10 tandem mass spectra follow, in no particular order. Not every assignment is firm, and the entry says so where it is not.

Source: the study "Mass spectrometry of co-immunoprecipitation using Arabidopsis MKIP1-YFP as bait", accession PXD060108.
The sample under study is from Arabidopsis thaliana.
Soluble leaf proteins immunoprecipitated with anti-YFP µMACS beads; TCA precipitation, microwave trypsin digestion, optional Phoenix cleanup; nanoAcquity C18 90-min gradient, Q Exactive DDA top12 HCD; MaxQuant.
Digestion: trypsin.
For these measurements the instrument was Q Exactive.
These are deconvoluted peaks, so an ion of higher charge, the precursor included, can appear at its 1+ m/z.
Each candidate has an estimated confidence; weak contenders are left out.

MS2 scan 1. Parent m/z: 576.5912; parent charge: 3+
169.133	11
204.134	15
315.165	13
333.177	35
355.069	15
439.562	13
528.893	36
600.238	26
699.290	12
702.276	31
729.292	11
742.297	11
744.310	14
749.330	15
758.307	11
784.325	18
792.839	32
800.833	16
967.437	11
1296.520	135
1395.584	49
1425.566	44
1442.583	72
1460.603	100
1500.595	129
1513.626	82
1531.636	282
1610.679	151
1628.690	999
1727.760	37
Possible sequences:
1. VPAWATYVQPEDEGK and a calcium ion in place of two protons (+37.947 Da), position not fixed by the fragments - 35%
Peak identities: 169.133 a(2), 204.134 y(2), 315.165 y(3)-H2O, 333.177 y(3), 1395.584 b(12), 1442.583 y(12)-H2O, 1460.603 y(12), 1513.626 y(13)-H2O, 1531.636 y(13), 1610.679 y(14)-H2O, 1628.690 y(14), 1727.760 precursor

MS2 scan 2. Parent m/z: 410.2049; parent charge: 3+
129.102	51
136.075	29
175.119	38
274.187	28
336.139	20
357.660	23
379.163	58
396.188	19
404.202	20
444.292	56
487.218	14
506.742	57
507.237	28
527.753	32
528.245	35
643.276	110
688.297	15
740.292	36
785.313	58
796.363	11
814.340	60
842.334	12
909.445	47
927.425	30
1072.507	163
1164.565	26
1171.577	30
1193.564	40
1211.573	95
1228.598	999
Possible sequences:
1. GVYIAENGLVR + a calcium ion in place of two protons (+37.947 Da) (site open) - 90%
Peak identities: 129.102 a(2), 136.075 imm. Y, 175.119 y(1), 274.187 y(2), 404.202 precursor-H2O+++, 444.292 y(4), 527.753 y(9)-H2O++, 528.245 y(9)-NH3++, 785.313 b(7), 796.363 y(7), 814.340 a(8), 842.334 b(8), 909.445 y(8), 1072.507 y(9), 1171.577 y(10), 1228.598 precursor

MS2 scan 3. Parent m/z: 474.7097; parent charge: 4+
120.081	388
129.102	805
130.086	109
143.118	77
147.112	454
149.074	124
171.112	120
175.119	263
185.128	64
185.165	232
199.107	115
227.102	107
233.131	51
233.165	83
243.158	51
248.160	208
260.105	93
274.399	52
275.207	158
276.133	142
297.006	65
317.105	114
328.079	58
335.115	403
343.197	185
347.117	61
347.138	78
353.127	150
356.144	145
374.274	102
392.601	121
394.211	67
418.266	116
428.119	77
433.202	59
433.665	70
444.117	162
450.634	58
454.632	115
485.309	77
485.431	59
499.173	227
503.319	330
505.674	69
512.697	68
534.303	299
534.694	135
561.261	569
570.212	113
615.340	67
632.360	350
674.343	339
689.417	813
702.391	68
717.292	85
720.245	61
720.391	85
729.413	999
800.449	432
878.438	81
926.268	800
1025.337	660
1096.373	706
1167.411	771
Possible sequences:
1. DGEEGEEAAVAAPEEVKK with a calcium ion in place of two protons (+37.947 Da) (unlocalised) - 90%
Peak identities: 129.102 y(1)-H2O, 130.086 y(1)-NH3, 143.118 int AV-CO, 147.112 y(1), 171.112 int AV, 199.107 int PE-CO, 227.102 int PE, 243.158 y(4)-H2O++, 275.207 y(2), 356.144 int PEE, 374.274 y(3), 485.309 y(4)-H2O, 503.319 y(4), 615.340 y(5)-NH3, 632.360 y(5), 729.413 y(6), 800.449 y(7), 926.268 b(9), 1025.337 b(10), 1096.373 b(11), 1167.411 b(12)

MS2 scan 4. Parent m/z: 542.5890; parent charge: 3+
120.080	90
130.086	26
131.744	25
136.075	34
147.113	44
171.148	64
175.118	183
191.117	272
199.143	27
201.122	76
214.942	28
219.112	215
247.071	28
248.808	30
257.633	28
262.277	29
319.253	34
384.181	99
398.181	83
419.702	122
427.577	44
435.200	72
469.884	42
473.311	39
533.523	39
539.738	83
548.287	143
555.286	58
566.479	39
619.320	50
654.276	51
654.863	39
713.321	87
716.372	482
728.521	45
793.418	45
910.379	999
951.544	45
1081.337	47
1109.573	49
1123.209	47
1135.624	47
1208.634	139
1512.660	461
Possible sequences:
1. LSSLLNEDPAIMER with a calcium ion in place of two protons (+37.947 Da) (unlocalised) - 90%
Peak identities: 175.118 y(1), 201.122 b(2), 435.200 y(3), 548.287 y(4), 619.320 y(5), 713.321 y(12)++, 716.372 y(6), 910.379 b(8), 1512.660 y(13)

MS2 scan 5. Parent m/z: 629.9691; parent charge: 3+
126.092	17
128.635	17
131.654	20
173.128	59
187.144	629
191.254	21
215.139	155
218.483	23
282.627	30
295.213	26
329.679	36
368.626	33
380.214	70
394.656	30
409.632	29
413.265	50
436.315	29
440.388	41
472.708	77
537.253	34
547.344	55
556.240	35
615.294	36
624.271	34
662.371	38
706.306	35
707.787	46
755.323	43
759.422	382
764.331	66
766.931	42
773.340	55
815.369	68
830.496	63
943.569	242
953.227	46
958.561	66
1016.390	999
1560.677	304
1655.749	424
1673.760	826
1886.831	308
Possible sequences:
1. TILSSETMDIPDSVTIK with a calcium ion in place of two protons (+37.947 Da) (unlocalised) - 40%
Peak identities: 187.144 a(2), 215.139 b(2), 380.214 y(7)++, 547.344 y(5), 662.371 y(6), 759.422 y(7), 1016.390 b(9), 1560.677 y(14), 1655.749 y(15)-H2O, 1673.760 y(15)

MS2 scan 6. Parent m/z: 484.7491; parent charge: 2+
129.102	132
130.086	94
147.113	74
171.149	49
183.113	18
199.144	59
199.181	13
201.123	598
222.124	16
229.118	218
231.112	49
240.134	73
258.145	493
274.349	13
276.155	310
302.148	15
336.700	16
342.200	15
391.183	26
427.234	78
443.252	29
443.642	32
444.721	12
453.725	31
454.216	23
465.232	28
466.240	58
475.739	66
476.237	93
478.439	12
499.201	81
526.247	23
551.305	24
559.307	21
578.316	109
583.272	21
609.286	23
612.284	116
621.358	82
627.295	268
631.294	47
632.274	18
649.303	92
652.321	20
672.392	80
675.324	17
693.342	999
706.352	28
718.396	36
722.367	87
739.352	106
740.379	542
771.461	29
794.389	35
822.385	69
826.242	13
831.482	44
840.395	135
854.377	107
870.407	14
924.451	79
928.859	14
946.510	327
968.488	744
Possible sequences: unidentified

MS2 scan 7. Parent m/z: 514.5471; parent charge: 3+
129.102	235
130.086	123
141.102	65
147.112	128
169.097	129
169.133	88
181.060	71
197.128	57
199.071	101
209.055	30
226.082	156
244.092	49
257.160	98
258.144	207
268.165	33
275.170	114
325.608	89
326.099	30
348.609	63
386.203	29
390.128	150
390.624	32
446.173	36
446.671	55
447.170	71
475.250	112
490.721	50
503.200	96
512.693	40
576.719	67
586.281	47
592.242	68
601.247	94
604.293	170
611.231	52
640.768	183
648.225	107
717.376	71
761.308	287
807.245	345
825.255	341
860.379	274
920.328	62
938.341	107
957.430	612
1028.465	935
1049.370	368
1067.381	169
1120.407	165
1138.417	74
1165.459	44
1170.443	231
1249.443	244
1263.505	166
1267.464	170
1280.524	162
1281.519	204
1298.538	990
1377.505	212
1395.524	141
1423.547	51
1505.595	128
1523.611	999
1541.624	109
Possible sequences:
1. ENPSTEEIEAEQK, carrying a calcium ion in place of two protons (+37.947 Da) at an undetermined site - 90%
Peak identities: 129.102 y(1)-H2O, 130.086 y(1)-NH3, 147.112 y(1), 226.082 b(2)-H2O, 244.092 b(2), 257.160 y(2)-H2O, 258.144 y(2)-NH3, 275.170 y(2), 386.203 y(3)-H2O, 475.250 y(4), 586.281 y(5)-H2O, 592.242 y(10)-H2O++, 601.247 y(10)++, 604.293 y(5), 640.768 y(11)-H2O++, 717.376 y(6), 807.245 b(7)-H2O, 825.255 b(7), 920.328 b(8)-H2O, 938.341 b(8), 1049.370 b(9)-H2O, 1067.381 b(9), 1120.407 b(10)-H2O, 1138.417 b(10), 1249.443 b(11)-H2O, 1267.464 b(11), 1280.524 y(11)-H2O, 1281.519 y(11)-NH3, 1298.538 y(11), 1377.505 b(12)-H2O, 1395.524 b(12), 1541.624 precursor

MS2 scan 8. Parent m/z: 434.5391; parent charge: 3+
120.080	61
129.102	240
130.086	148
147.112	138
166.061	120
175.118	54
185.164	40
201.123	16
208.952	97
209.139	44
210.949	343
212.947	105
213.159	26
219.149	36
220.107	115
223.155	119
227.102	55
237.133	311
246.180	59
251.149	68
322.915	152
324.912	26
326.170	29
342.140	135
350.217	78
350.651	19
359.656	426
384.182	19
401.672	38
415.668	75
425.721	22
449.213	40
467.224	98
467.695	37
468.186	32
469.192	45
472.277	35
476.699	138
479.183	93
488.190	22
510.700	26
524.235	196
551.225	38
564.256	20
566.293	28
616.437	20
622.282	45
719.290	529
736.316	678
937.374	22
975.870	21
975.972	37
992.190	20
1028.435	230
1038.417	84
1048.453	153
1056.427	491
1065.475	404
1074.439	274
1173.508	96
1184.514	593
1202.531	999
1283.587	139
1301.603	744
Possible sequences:
1. VHISEPEPEVK + a calcium ion in place of two protons (+37.947 Da) (site open) - 90%
Peak identities: 129.102 y(1)-H2O, 130.086 y(1)-NH3, 147.112 y(1), 201.123 int IS, 209.139 a(2), 223.155 int HI-CO, 227.102 int EP, 237.133 b(2), 246.180 y(2), 251.149 int HI, 326.170 int PEV, 350.217 b(3), 359.656 y(6)-H2O++, 415.668 b(7)++, 467.224 int HISE, 467.695 y(8)-H2O++, 468.186 y(8)-NH3++, 472.277 y(4), 476.699 y(8)++, 524.235 y(9)-H2O++, 566.293 b(5), 719.290 y(6)-NH3, 736.316 y(6), 1028.435 a(9), 1038.417 b(9)-H2O, 1048.453 y(9)-NH3, 1056.427 b(9), 1065.475 y(9), 1184.514 y(10)-H2O, 1202.531 y(10), 1301.603 precursor

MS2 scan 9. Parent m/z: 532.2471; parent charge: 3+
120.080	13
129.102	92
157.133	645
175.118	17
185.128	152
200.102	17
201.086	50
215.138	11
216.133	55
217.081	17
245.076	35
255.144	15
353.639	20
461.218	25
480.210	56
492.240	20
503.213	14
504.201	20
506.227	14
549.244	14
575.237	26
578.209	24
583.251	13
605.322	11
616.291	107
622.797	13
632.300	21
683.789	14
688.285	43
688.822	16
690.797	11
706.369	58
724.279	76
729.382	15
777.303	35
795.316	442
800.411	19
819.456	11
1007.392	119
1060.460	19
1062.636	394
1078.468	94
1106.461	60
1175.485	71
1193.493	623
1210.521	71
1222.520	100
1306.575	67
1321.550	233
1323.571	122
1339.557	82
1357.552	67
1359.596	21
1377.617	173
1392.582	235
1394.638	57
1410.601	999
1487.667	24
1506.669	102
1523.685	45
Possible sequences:
1. ALSTSKPDPVVEDQA with a calcium ion in place of two protons (+37.947 Da); the site is not settled - 90%
Peak identities: 157.133 a(2), 185.128 b(2), 200.102 y(2)-H2O, 201.086 y(2)-NH3, 216.133 int SK, 578.209 int PVVE[Cation:Ca]D, 622.797 b(12)-H2O++, 777.303 y(7)-H2O, 795.316 y(7), 800.411 b(8), 1007.392 y(9), 1222.520 y(11), 1323.571 y(12), 1359.596 b(13)-H2O, 1377.617 b(13), 1392.582 y(13)-H2O, 1410.601 y(13), 1487.667 b(14)-H2O, 1506.669 y(14)-NH3, 1523.685 y(14)

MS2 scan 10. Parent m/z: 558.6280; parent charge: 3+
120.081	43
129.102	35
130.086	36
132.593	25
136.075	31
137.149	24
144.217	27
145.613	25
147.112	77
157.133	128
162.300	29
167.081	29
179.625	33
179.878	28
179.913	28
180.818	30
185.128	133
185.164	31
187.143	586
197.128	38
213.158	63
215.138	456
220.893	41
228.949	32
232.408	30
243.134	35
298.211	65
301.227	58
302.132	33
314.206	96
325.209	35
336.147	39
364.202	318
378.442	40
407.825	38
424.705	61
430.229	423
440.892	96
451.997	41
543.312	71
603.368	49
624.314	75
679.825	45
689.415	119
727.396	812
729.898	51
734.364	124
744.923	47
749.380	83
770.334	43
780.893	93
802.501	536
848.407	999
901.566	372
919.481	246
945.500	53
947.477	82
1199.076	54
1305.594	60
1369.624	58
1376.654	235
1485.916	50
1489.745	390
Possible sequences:
1. LAIELGDNVPSLPEGK with a sodium ion in place of a proton (+21.982 Da); the site is not settled - 90%
Peak identities: 129.102 y(1)-H2O, 130.086 y(1)-NH3, 147.112 y(1), 157.133 a(2), 185.128 b(2), 197.128 int VP, 215.138 int IE-CO, 243.134 int IE, 298.211 b(3), 364.202 y(7)++, 430.229 y(4), 543.312 y(5), 624.314 y(12)++, 679.825 y(13)-H2O++, 727.396 y(7), 734.364 b(7), 780.893 y(15)++, 848.407 b(8), 919.481 a(9), 947.477 b(9), 1376.654 y(13), 1489.745 y(14)